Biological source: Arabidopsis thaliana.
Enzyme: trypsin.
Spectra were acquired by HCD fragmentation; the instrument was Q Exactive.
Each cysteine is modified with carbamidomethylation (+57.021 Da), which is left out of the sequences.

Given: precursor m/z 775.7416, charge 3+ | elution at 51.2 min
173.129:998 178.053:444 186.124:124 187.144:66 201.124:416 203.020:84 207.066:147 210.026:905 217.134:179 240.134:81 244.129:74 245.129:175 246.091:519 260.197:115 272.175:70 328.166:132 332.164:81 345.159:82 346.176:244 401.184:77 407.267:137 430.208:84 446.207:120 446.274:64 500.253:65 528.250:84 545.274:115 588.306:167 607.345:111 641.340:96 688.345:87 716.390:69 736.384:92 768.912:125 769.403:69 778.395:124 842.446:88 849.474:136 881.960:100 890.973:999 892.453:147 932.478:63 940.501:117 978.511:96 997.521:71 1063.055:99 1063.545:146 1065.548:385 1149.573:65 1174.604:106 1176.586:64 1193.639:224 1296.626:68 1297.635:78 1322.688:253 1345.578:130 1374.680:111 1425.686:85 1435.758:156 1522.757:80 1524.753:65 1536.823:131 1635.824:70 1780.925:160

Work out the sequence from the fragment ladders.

For the precursor at m/z 775.7416 in charge state 3+, the neutral mass is 2324.203 Da.

y ladder as read from the C-terminus, with water plus a proton (19.018) as the base:
y2 260.197: +241.179 = tentatively K + L/I, order unknown
y3 407.267: +147.070 = F
y5 607.345: +200.078 = tentatively A + E, order unknown
y6 736.384: +129.039 = E
y7 849.474: +113.090 = L/I
y8 978.511: +129.037 = E
y9 1065.548: +87.037 = S
y10 1193.639: +128.091 = K
y11 1322.688: +129.049 = E
y12 1435.758: +113.070 = L/I
y13 1536.823: +101.065 = T
y15 1780.925: +244.102 = tentatively F + P, or M(+15.99) + P, order unknown
Going from the last y ion to the whole peptide (MH+): 544.29 = a gap that this step does not resolve

b series | from N-terminus | start H+ (1.007):
b2 201.124: +200.117 = tentatively L/I + S, or T + V, order unknown
b3 332.164: +131.040 = M
b4 446.207: +114.043 = N
b5 545.274: +99.067 = V

Reading, N- to C-terminus: [200.117]MNV[244.102]TLEKSELE[200.078]F[241.179] (unresolved stretches are given as masses). Read L as L or I.

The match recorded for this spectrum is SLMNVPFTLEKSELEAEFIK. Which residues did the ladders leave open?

200.117 Da is SL, whose residues add up to 200.116.
244.102 Da is PF, whose residues add up to 244.121.
200.078 Da is AE, whose residues add up to 200.080.
241.179 Da is IK, whose residues add up to 241.179.
Whole peptide: calculated 2324.197 Da, measured 2324.203.

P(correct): 99%
Assigned peaks: 173.13 (a2), 201.12 (b2), 217.13 (int. PF-CO), 245.13 (int. PF), 246.09 (int. MN), 260.20 (y2), 328.17 (int. PFT-H2O), 332.16 (b3), 345.16 (int. MNV), 346.18 (int. PFT), 407.27 (y3), 446.21 (b4), 528.25 (b5-NH3), 545.27 (b5), 588.31 (int. PFTLE), 607.35 (y5), 736.38 (y6), 768.91 (y13^2+), 842.45 (y14^2+), 849.47 (y7), 881.96 (y15-H2O^2+), 890.97 (y15^2+), 940.50 (y16^2+), 978.51 (y8), 997.52 (y17^2+), 1063.06 (y18^2+), 1065.55 (y9), 1193.64 (y10), 1322.69 (y11), 1435.76 (y12), 1536.82 (y13), 1780.93 (y15)